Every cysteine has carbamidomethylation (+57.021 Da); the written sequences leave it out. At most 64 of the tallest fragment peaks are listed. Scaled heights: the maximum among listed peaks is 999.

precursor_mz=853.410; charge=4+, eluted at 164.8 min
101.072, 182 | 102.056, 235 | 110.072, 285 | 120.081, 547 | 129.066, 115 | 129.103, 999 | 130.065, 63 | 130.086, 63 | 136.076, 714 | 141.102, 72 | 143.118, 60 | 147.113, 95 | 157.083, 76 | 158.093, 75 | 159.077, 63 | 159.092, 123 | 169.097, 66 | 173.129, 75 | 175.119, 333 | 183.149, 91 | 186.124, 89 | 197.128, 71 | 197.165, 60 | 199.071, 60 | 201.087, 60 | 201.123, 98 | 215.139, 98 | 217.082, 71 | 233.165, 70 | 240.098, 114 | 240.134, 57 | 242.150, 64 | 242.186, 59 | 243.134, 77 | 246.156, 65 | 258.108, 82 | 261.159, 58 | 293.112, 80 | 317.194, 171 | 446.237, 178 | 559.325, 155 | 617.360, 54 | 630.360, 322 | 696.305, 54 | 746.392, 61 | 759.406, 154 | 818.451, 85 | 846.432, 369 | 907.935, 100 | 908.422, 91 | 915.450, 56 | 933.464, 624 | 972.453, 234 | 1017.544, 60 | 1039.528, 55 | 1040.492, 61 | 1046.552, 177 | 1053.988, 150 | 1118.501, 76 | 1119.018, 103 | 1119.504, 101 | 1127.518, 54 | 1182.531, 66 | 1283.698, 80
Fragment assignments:
  101.072 imm Q
  102.056 imm E
  110.072 imm H
  120.081 imm F
  136.076 imm Y
  158.093 y1-NH3
  173.129 internal-LS-CO
  175.119 y1
  199.071 internal-SE-H2O
  201.087 internal-EA
  201.123 internal-LS
  215.139 internal-LE-CO
  217.082 internal-SE
  240.098 internal-EQ-H2O
  242.150 internal-QL
  243.134 internal-LE
  246.156 y2
  258.108 internal-EQ
  293.112 internal-EY
  317.194 y3
  446.237 y4
  559.325 y5
  630.360 y6
  759.406 y7
  818.451 b7
  846.432 y8
  907.935 b16++
  915.450 y9-H2O
  933.464 y9
  972.453 b17++
  1046.552 y10
  1053.988 b18++
  1118.501 b19++
  1182.531 b20++
Rank 1: KAKVDEFPLCGHMVSDEYEQLSSEALEAAR via the M+1 peak
ID confidence: very likely
Modified residues: only the fixed ones
Formula: C146H229N39O51S2
Calculated mass: 3408.5966 Da
Share of listed intensity explained: 67%
Protein: Large ribosomal subunit protein uL16 (RPL10, P27635)
Residues: 40-69
Protein's organism: Homo sapiens

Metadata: Biological source: Homo sapiens. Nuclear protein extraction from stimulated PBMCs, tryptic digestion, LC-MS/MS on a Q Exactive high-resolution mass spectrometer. Conditions of this sample: material: peripheral blood mononuclear cells; treatment: inflammatory stimulation; extract: nuclear proteins; method: Q Exactive LC-MS/MS. Digest: trypsin. Method used for fragmentation: HCD.